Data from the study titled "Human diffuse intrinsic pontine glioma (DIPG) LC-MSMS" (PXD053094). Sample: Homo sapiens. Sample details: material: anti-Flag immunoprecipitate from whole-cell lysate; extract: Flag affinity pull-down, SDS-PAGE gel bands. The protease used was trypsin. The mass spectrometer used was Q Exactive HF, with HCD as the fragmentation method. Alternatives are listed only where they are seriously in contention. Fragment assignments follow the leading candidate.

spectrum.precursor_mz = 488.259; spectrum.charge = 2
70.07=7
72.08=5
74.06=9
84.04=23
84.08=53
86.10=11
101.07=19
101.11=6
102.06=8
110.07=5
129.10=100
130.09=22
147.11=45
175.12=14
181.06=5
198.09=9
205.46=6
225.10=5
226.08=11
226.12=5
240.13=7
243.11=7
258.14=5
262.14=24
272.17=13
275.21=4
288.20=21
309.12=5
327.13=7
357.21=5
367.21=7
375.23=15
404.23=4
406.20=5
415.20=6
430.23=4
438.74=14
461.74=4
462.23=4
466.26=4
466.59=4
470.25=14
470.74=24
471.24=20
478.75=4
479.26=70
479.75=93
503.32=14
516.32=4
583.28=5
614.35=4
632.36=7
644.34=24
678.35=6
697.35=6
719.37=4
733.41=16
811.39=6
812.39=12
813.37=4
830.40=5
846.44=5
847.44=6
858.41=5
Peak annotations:
74.06,immonium T
84.04,immonium E-H2O
84.08,immonium K-NH3
86.10,immonium L/I
101.07,a1
101.11,immonium K
102.06,immonium E
129.10,y1-H2O
130.09,y1-NH3
147.11,y1
225.10,b2-H2O
226.08,b2-NH3
240.13,int EK-H2O
243.11,b2
258.14,int EK
262.14,y2
327.13,b3-NH3
357.21,y3-H2O
367.21,y6^2
375.23,y3
406.20,b7-H2O^2
415.20,b7^2
479.26,precursor-H2O^2
479.75,precursor-NH3^2
503.32,y4
583.28,b5-H2O
614.35,y5-H2O
632.36,y5
697.35,b6-NH3
733.41,y6
811.39,b7-H2O
812.39,b7-NH3
847.44,y7
Assignment: QNTEKLDK
Match confidence: 99%
Modified residues: none | Backbone bonds with an ion: 7 of 7 | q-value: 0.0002 | Protein: Dedicator of cytokinesis protein 7 (DOCK7, Q96N67)